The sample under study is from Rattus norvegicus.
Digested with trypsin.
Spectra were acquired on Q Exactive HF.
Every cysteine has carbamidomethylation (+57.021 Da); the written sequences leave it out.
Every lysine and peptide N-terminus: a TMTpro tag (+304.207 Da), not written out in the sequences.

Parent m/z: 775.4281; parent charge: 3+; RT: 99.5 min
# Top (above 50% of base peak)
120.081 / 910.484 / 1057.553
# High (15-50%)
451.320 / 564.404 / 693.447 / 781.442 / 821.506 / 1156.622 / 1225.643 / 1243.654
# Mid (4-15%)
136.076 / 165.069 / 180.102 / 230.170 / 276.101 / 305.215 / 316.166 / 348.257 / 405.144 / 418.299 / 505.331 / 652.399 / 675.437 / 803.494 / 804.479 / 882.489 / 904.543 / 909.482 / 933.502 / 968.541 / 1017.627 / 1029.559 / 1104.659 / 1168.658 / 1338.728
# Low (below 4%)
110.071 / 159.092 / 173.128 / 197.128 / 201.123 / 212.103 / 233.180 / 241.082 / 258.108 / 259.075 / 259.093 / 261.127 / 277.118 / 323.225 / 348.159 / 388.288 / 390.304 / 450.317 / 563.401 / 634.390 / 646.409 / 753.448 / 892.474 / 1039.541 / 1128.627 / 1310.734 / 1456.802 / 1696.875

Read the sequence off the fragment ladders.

The precursor is at m/z 775.4281, its charge is 3+, and its neutral mass is 2323.262 Da.

y series, read from the C-terminus, beginning at water plus a proton (19.018):
y1 451.320: +432.302 = K(+304.21)
y2 564.404: +113.084 = L/I
y3 693.447: +129.043 = E
y4 821.506: +128.059 = Q
y5 968.541: +147.035 = M(+15.99)
y7 1168.658: +200.117 = a gap consistent with L/I + S, or T + V
Last y -> MH+ (whole peptide): 1155.61 = a gap, not read here

b-ion ladder, read starting at the N-terminus, from a single proton (1.007):
b1 418.299: +417.292 = L/I with the terminal +304.21
b2 505.331: +87.032 = S
b3 652.399: +147.068 = F
b4 781.442: +129.043 = E
b5 910.484: +129.042 = E
b6 1057.553: +147.069 = F
b7 1156.622: +99.069 = V
b8 1243.654: +87.032 = S

b 1243.654 plus y 968.541 differs from the neutral mass plus two protons by 113.08 = L/I

The peptide comes out as ISFEEFVSLM[+15.9949]QELK, calculated mass 2323.263 Da. These steps cannot tell L from I.

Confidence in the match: 99%
Assignments:
m/z 451.320: y1
m/z 564.404: y2
m/z 693.447: y3
m/z 821.506: y4
m/z 968.541: y5
m/z 1168.658: y7
m/z 418.299: b1
m/z 505.331: b2
m/z 652.399: b3
m/z 781.442: b4
m/z 910.484: b5
m/z 1057.553: b6
m/z 1156.622: b7
m/z 1243.654: b8
m/z 675.437: y3-H2O
m/z 803.494: y4-H2O
m/z 804.479: y4-NH3
m/z 904.543: y5-CH4SO
m/z 1017.627: y6-CH4SO
m/z 1104.659: y7-CH4SO
m/z 634.390: b3-H2O
m/z 892.474: b5-H2O
m/z 1039.541: b6-H2O
m/z 1225.643: b8-H2O
m/z 1338.728: b9-H2O
m/z 1696.875: b12-CH4SO
m/z 390.304: a1
m/z 753.448: a4
m/z 882.489: a5
m/z 1029.559: a6
m/z 1128.627: a7
m/z 173.128: internal SL-CO
m/z 201.123: internal SL
m/z 241.082: internal EE-H2O
m/z 258.108: internal QE
m/z 259.093: internal EE
m/z 261.127: internal LM[+15.9949]
m/z 276.101: internal M[+15.9949]Q
m/z 277.118: internal FE
m/z 348.159: internal SLM[+15.9949]
m/z 405.144: internal M[+15.9949]QE
m/z 120.081: imm. F
m/z 305.215: cleaved tag